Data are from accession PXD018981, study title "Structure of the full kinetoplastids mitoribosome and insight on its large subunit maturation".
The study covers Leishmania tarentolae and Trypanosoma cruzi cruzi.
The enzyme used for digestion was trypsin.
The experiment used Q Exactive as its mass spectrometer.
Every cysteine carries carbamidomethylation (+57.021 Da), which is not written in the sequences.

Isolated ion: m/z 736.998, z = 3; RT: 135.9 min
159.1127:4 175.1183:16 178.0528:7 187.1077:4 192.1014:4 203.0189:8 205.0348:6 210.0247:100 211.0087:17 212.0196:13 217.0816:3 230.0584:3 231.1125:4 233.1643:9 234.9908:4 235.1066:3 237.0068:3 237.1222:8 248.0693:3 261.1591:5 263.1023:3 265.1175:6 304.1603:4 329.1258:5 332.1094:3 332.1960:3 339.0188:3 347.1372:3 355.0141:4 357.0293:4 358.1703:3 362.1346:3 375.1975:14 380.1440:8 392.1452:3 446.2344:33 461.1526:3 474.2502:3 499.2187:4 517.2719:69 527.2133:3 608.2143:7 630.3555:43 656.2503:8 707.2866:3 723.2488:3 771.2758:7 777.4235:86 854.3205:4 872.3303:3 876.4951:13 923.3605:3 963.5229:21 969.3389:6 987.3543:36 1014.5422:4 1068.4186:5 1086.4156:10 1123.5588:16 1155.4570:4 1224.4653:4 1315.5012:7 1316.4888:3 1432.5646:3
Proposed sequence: YTDFEDTDVCSVFLAAAER
Match confidence: 99%
Mods: only the fixed ones | Chemical formula: C96H141N23O35S | Monoisotopic mass: 2207.9681 Da | Explained intensity: 69% | Stretches of unproven order: Y1-T2
Ion assignments: y1 (175.12), y2 (304.16), y3 (375.20), y4 (446.23), y5 (517.27), y6 (630.36), y7 (777.42), y8 (876.50), y9 (963.52), y10 (1123.56), b2 (265.12), b3 (380.14), b4 (527.21), b5 (656.25), b6 (771.28), b7 (872.33), b8 (987.35), b9 (1086.42), b12 (1432.56), y3-NH3 (358.17), b3-H2O (362.13), b7-H2O (854.32), b8-H2O (969.34), b9-H2O (1068.42), a2 (237.12), a4 (499.22), internal SV-CO (159.11), internal SV (187.11), internal TD (217.08), internal CS-H2O (230.06), internal FL-CO (233.16), internal DF-CO (235.11), internal CS (248.07), internal FL (261.16), internal DF (263.10), internal VCS-H2O (329.13), internal DTD (332.11), internal FLA (332.20), internal VCS (347.14), internal DFE (392.15), internal EDTD (461.15)